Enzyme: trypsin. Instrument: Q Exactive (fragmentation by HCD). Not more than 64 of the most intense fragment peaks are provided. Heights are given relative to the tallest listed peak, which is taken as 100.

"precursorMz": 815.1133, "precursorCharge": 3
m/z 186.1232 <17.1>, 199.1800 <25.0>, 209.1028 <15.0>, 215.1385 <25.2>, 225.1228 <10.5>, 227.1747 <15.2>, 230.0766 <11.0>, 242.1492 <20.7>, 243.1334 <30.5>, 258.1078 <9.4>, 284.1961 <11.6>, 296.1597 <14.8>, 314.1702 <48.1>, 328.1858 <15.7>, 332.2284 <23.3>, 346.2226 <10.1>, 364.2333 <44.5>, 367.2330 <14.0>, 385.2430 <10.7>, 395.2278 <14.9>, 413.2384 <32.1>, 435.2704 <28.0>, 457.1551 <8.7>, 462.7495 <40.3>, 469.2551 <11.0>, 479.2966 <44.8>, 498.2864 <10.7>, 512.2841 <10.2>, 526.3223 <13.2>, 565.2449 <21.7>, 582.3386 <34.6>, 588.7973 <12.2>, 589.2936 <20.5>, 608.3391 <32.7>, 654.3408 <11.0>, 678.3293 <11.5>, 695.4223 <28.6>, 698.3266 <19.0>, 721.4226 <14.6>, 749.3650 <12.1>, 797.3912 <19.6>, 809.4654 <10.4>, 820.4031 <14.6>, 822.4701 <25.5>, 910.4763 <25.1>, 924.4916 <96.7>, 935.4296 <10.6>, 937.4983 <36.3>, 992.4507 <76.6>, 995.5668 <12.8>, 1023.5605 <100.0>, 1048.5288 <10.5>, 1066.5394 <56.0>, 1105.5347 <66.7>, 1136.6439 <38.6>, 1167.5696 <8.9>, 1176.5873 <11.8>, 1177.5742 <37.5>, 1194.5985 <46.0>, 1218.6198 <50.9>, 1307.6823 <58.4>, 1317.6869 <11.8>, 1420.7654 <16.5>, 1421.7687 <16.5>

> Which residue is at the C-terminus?
The residue is lysine (K).

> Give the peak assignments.
y3 +GKK = 332.2284; y4 +F = 479.2966; y5 +E = 608.3391; y6 +I = 721.4226; y7 +T = 822.4701; y8 +D = 937.4983; y8 2+ = 469.2551; y9 +E = 1066.5394; y10 +Q = 1194.5985; y11 +L = 1307.6823; y11 2+ = 654.3408; y12 +I = 1420.7654; b2 +LL = 227.1747; b3 +H = 364.2333; b4 +A = 435.2704; b5 +F = 582.3386; b6 +I = 695.4223; b7 +N = 809.4654; b8 +D = 924.4916; b8 2+ = 462.7495; b9 +V = 1023.5605; b9 2+ = 512.2841; b10 +I = 1136.6439; y5-NH3 2+ = 296.1597; y9-H2O = 1048.5288; y10-H2O = 1176.5873; y10-NH3 = 1177.5742; y10-H2O 2+ = 588.7973; y10-NH3 2+ = 589.2936; b3-H2O = 346.2226; a2 = 199.1800; a9 = 995.5668; int. GK = 186.1232; int. HA = 209.1028; int. TI = 215.1385; int. ND = 230.0766; int. LQ = 242.1492; int. QE = 258.1078; int. DVI = 328.1858; y12 13C = 1421.7687

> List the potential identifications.
LLHAFINDVILQEDTIEFGKK
Assignment confidence: 0.99
Likely interfering peptide: ELAVILGDAALSDTDK (2+, m/z 815.93): b2 = 243.1334; b3 = 314.1702; b4 = 413.2384; b5 = 526.3223; y5 = 565.2449; y6 = 678.3293; y7 = 749.3650; y8 = 820.4031; y9 = 935.4296; y10 = 992.4507; y11 = 1105.5347; y12 = 1218.6198; y13 = 1317.6869